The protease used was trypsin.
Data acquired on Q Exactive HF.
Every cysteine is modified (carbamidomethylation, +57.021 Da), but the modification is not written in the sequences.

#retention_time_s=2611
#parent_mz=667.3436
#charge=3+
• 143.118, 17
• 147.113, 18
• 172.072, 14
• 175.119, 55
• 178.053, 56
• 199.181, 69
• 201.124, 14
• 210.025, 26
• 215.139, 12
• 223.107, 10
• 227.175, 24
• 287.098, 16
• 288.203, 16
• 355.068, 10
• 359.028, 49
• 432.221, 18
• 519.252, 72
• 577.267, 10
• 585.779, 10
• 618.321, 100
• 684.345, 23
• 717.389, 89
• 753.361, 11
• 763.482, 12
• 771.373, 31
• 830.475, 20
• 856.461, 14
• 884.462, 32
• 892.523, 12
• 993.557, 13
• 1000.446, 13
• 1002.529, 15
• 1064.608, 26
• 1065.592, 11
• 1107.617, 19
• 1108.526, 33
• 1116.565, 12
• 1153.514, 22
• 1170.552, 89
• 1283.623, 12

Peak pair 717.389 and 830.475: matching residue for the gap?
The distance between the peaks is 113.086, which fits the residue mass of leucine or isoleucine (L/I), 113.084.

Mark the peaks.
y(1) at 175.119; y(4) at 432.221; y(5) at 519.252; y(6) at 618.321; y(7) at 717.389; y(8) at 830.475; y(10) at 1002.529; y(11) at 1116.565; b(6) at 684.345; b(7) at 771.373; b(8) at 884.462; b(11) at 1170.552; b(11)^2 at 585.779; b(7)-H2O at 753.361; b(11)-NH3^2 at 577.267; a(2) at 143.118; a(8) at 856.461; internal NG at 172.072; internal SI at 201.124; internal NGD at 287.098

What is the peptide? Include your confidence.
AVNRQDSINGDIVVSAADR 99%